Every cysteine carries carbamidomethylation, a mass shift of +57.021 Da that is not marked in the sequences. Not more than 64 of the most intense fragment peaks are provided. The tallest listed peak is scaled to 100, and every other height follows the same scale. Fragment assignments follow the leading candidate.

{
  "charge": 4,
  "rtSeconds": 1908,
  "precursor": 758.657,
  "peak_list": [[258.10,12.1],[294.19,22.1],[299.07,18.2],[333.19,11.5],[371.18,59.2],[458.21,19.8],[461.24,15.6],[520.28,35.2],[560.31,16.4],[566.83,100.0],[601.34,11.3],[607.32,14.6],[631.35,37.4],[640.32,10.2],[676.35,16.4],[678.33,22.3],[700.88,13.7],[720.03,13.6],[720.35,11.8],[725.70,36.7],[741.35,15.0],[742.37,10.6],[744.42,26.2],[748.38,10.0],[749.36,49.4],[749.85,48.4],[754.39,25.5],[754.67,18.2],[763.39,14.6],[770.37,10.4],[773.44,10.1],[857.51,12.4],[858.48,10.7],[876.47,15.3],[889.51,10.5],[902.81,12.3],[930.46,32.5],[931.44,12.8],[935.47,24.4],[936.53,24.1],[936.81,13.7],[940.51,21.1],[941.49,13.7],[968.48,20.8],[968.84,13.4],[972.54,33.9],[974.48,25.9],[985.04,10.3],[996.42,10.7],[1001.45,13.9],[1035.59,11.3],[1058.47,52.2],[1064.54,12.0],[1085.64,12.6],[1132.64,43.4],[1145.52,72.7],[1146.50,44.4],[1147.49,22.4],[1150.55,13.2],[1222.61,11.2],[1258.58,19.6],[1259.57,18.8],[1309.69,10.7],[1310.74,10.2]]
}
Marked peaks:
y4	461.24
y5 +V	560.31
y6 +A	631.35
y7 +L	744.42
y8 +I	857.51
y9 +D	972.54
y10 +L	1085.64
y12 +SH	1309.69
y25^3	935.47
y26^3 +V	968.48
b9	1064.54
b19^3	725.70
b20^3 +I	763.39
precursor-NH3^4	754.39
Ranking:
  KVVEINHEDLGHDHVSHLDILAVQEGK, probability 0.90
Modifications: none
Calculated mass: 3030.5523 Da
Backbone bonds with an ion: 11 of 26
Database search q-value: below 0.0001
Precursor neutral mass: 3030.599 Da
Stretches of unproven order: V3-D9, L10-V15, S16-H17, Q24-K27
Probably mixed in: CPLSGACYSPEFK/2 at m/z 758.35, with b3 371.18, y6 770.37, y8 1001.45, y11 1258.58

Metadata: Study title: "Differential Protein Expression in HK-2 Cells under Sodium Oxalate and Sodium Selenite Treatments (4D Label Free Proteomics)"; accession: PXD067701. Source species: Homo sapiens. Sample details: strain: HK-2; material: cells. The proteins underwent trypsin digestion. Instrument and fragmentation method: Q Exactive, HCD.